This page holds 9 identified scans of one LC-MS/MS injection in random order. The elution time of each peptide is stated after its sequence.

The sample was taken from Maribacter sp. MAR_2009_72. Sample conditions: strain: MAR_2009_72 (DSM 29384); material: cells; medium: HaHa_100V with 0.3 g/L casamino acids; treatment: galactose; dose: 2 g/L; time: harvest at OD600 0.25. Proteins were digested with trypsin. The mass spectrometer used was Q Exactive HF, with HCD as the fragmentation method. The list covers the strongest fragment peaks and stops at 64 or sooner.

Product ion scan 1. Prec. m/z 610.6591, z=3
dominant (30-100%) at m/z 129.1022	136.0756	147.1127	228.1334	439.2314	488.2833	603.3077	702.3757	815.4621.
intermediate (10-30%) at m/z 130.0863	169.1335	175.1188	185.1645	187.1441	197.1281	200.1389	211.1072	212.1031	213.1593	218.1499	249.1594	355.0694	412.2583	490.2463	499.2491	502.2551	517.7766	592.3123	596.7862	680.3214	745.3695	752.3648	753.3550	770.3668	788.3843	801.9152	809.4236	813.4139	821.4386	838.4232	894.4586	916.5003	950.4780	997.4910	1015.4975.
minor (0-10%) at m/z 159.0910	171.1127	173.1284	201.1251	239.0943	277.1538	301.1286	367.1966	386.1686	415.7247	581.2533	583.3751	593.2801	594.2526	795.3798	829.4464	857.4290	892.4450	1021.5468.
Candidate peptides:
* VQIDKDNTTIVN(+0.98)GGGVAK - 0.99
Ion assignments:
- y_1-H2O, 129.10
- y_1-NH3, 130.09
- y_1, 147.11
- int(VA), 171.11
- int(IV-CO), 185.16
- a_2, 200.14
- y_2-NH3, 201.13
- b_2-NH3, 211.11
- int(IV), 213.16
- y_2, 218.15
- b_2, 228.13
- y_6, 488.28
- b_9-H2O²⁺, 499.25
- y_7, 603.31
- y_8, 702.38
- y_15²⁺, 745.37
- y_16²⁺, 801.92
- b_7, 813.41
- y_9, 815.46
- y_17-NH3²⁺, 857.43
- y_10, 916.50
- b_9-H2O, 997.49
- b_9, 1015.50
tR = 35.7 min

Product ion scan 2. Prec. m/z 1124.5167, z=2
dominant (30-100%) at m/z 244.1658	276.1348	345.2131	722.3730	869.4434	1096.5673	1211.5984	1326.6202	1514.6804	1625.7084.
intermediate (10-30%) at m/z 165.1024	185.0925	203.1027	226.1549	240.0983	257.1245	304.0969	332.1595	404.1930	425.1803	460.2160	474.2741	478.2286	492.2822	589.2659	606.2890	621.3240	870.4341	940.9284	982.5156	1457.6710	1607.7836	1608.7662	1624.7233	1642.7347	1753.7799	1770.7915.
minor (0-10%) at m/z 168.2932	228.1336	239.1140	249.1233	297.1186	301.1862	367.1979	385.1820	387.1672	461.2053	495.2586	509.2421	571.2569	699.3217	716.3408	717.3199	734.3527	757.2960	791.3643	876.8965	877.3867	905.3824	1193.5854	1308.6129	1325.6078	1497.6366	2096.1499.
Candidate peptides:
* TTFQQQGMDN(+0.98)NIFTEFTPK - 0.95
Ion assignments:
- b_2-H2O, 185.09
- b_2, 203.10
- y_2-H2O, 226.15
- int(NI), 228.13
- y_2, 244.17
- int(TF), 249.12
- int(QQ), 257.12
- int(FQ), 276.13
- int(GMD), 304.10
- b_3-H2O, 332.16
- y_3, 345.21
- int(QQQ), 385.18
- int(FQQ), 404.19
- b_4-H2O, 460.22
- b_4-NH3, 461.21
- y_4-H2O, 474.27
- b_4, 478.23
- y_4, 492.28
- b_5-NH3, 589.27
- b_5, 606.29
- y_5, 621.32
- b_6-H2O, 716.34
- b_6-NH3, 717.32
- y_6, 722.37
- b_6, 734.35
- b_7, 791.36
- y_7, 869.44
- y_15-H2O²⁺, 876.90
- y_15-NH3²⁺, 877.39
- b_8-NH3, 905.38
- y_16-H2O²⁺, 940.93
- y_8, 982.52
- y_9, 1096.57
- y_10-H2O, 1193.59
- y_10, 1211.60
- y_11-H2O, 1308.61
- y_11, 1326.62
- y_12, 1457.67
- y_13, 1514.68
- y_14-H2O, 1624.72
- y_14-NH3, 1625.71
- y_14, 1642.73
- y_15-NH3, 1753.78
- y_15, 1770.79
tR = 74.1 min

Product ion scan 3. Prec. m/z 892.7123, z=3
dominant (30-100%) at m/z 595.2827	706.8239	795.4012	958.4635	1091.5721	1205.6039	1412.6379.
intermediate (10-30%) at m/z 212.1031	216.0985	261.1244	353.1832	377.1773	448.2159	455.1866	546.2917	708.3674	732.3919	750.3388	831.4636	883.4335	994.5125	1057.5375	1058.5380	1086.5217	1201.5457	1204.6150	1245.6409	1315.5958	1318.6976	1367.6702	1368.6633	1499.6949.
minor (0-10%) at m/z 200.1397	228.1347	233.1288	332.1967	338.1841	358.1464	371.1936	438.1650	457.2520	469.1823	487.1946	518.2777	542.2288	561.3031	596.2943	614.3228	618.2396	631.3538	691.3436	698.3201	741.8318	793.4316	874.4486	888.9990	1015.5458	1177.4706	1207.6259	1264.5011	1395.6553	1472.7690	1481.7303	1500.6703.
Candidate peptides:
* GGWGEMGSDSNVSPNN(+0.98)QYSLFASDR - 0.95
Ion assignments:
- int(PN), 212.10
- y_4-NH3²⁺, 216.10
- int(LFA), 332.20
- b_4, 358.15
- y_3, 377.18
- y_4, 448.22
- int(PNN(+0.98)Q), 455.19
- b_5-H2O, 469.18
- b_5, 487.19
- y_5, 595.28
- b_6, 618.24
- y_6-NH3, 691.34
- y_12-NH3²⁺, 698.32
- y_12²⁺, 706.82
- y_6, 708.37
- y_13-NH3²⁺, 741.83
- y_13²⁺, 750.34
- y_7, 795.40
- y_8, 958.46
- y_9, 1086.52
- b_12, 1177.47
- y_10, 1201.55
- b_13, 1264.50
- y_11, 1315.60
- y_12, 1412.64
- y_13, 1499.69
tR = 68.6 min

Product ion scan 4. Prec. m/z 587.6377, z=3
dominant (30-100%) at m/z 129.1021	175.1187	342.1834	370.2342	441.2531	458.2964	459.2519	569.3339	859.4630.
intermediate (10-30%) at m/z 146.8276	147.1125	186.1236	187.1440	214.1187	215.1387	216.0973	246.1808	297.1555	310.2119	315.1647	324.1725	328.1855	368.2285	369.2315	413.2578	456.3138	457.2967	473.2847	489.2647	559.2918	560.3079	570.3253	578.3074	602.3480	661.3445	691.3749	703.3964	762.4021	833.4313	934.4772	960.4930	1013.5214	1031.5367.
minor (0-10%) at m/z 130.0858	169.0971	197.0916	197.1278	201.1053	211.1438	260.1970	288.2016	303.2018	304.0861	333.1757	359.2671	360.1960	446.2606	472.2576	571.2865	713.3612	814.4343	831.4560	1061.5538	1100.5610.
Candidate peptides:
* VNTISQSPTATTAGQ(+0.98)GVK - 0.95
Ion assignments:
- y_1-H2O, 129.10
- y_1-NH3, 130.09
- y_1, 147.11
- a_2, 186.12
- b_2-NH3, 197.09
- b_2, 214.12
- y_2, 246.18
- b_3-H2O, 297.16
- y_3, 303.20
- b_3, 315.16
- y_5, 489.26
- y_6, 560.31
- y_7, 661.34
- y_8, 762.40
- y_9, 833.43
- y_10, 934.48
- y_11-H2O, 1013.52
- y_11, 1031.54
- b_11, 1100.56
tR = 27.9 min

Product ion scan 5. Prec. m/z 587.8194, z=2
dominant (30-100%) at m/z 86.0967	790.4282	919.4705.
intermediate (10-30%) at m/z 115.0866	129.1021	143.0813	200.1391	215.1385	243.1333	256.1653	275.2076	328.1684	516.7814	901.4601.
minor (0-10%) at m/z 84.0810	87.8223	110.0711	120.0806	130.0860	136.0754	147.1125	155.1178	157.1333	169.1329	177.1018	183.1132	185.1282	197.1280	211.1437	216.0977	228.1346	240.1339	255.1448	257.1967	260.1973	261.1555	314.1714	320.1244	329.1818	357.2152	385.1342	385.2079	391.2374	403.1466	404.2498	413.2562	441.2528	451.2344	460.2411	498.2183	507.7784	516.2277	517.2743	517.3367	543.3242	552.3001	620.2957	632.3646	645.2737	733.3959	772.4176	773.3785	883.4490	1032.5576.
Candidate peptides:
* AAIEGTDLEKK - 0.99
Ion assignments:
- immonium K-NH3, 84.08
- immonium L/I, 86.10
- a_2, 115.09
- y_1-H2O, 129.10
- y_1-NH3, 130.09
- b_2, 143.08
- y_1, 147.11
- int(AI-CO), 157.13
- int(AI), 185.13
- int(IE-CO), 215.14
- int(IE), 243.13
- b_3, 256.17
- y_2-H2O, 257.20
- y_2, 275.21
- int(AIE), 314.17
- a_4, 357.22
- b_4, 385.21
- int(EGTD), 403.15
- y_3, 404.25
- y_8-H2O²⁺, 451.23
- y_8²⁺, 460.24
- y_9-H2O²⁺, 507.78
- y_9²⁺, 516.78
- y_4, 517.34
- y_10²⁺, 552.30
- y_5, 632.36
- y_7-H2O, 772.42
- y_7, 790.43
- y_8-H2O, 901.46
- y_8, 919.47
- y_9, 1032.56
tR = 31.5 min

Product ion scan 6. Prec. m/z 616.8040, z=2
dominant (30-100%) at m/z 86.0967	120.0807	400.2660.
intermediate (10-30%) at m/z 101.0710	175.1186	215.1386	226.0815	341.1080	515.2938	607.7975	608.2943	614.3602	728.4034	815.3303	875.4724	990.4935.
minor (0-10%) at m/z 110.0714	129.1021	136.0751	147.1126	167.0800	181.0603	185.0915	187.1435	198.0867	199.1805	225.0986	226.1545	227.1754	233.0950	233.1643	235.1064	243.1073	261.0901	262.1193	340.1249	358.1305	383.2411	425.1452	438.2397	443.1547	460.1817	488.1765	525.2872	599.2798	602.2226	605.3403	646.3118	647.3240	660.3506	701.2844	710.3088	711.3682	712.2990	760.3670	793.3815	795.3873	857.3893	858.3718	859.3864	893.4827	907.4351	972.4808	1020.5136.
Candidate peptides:
* QNDFNVDPKR - 0.99
Ion assignments:
- a_1, 101.07
- immonium F, 120.08
- y_1, 175.12
- b_2-H2O, 225.10
- b_2-NH3, 226.08
- int(PK), 226.15
- b_2, 243.11
- int(FN), 262.12
- b_3-H2O, 340.12
- b_3-NH3, 341.11
- y_3-NH3, 383.24
- y_3, 400.27
- y_7²⁺, 438.24
- b_4-NH3, 488.18
- y_4, 515.29
- b_5-NH3, 602.22
- p-H2O²⁺, 607.80
- p-NH3²⁺, 608.29
- y_5, 614.36
- b_6-NH3, 701.28
- y_6, 728.40
- b_7-H2O, 815.33
- y_7, 875.47
- y_8-H2O, 972.48
- y_8, 990.49
tR = 36.6 min

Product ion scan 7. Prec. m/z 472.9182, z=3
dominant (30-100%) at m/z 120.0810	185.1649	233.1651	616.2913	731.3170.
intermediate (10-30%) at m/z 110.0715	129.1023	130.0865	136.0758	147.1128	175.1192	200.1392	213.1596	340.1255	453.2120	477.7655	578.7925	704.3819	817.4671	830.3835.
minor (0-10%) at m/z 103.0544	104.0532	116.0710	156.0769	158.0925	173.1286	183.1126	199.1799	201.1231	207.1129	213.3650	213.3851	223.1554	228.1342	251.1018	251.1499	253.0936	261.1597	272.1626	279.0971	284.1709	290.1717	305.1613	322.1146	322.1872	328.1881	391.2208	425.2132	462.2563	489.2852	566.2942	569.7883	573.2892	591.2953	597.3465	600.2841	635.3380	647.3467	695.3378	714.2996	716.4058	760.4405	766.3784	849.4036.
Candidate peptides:
* FISDHIIEATE(+14.02)K - 0.90
Ion assignments:
- immonium H, 110.07
- immonium F, 120.08
- y_1-H2O, 129.10
- y_1-NH3, 130.09
- y_1, 147.11
- a_2, 233.17
- b_2, 261.16
- y_2-H2O, 272.16
- y_2, 290.17
- int(SDH-H2O), 322.11
- int(SDH), 340.13
- y_3, 391.22
- int(ISDH), 453.21
- y_4, 462.26
- y_8²⁺, 477.77
- y_10-H2O²⁺, 569.79
- y_5-H2O, 573.29
- y_10²⁺, 578.79
- y_5, 591.30
- b_5, 600.28
- y_11²⁺, 635.34
- y_6, 704.38
- y_7, 817.47
tR = 48.9 min

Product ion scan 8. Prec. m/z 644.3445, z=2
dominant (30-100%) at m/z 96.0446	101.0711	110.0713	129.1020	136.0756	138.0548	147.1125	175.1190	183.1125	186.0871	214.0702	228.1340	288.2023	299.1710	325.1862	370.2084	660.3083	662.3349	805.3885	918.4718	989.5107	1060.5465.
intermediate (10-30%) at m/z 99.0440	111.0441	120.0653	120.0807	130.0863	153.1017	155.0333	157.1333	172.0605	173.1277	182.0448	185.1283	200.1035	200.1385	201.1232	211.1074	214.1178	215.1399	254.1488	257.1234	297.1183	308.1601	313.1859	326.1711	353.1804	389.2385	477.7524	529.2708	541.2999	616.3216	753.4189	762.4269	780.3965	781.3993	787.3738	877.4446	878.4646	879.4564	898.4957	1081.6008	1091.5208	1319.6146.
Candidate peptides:
* LNAAIE(+14.02)GTDLEK - 0.90
Ion assignments:
- y_1-H2O, 129.10
- y_1-NH3, 130.09
- y_1, 147.11
- a_2, 200.14
- b_2-NH3, 211.11
- b_2, 228.13
- int(NAA), 257.12
- b_3, 299.17
- b_4-NH3, 353.18
- b_4, 370.21
- y_3, 389.24
- y_6, 662.33
- y_7-H2O, 787.37
- y_7, 805.39
- y_8, 918.47
- y_9, 989.51
- y_10, 1060.55
tR = 42.5 min

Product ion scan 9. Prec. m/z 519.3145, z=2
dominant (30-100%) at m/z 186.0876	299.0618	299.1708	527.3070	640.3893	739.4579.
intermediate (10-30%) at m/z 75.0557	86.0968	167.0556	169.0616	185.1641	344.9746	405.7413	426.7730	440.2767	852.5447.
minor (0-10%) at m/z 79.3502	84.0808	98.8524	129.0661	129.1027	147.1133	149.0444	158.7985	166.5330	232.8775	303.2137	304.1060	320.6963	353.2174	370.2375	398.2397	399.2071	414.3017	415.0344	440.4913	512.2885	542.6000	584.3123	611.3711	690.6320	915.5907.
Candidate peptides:
* GQLVLSHRK - 0.99
Ion assignments:
- immonium K-NH3, 84.08
- immonium L/I, 86.10
- y_1-H2O, 129.10
- y_1, 147.11
- b_2-NH3, 169.06
- b_2, 186.09
- b_3, 299.17
- y_2, 303.21
- y_5²⁺, 320.70
- y_6²⁺, 370.24
- b_4, 398.24
- y_7²⁺, 426.77
- y_3, 440.28
- y_4, 527.31
- y_5, 640.39
- y_6, 739.46
- y_7, 852.54
tR = 10.4 min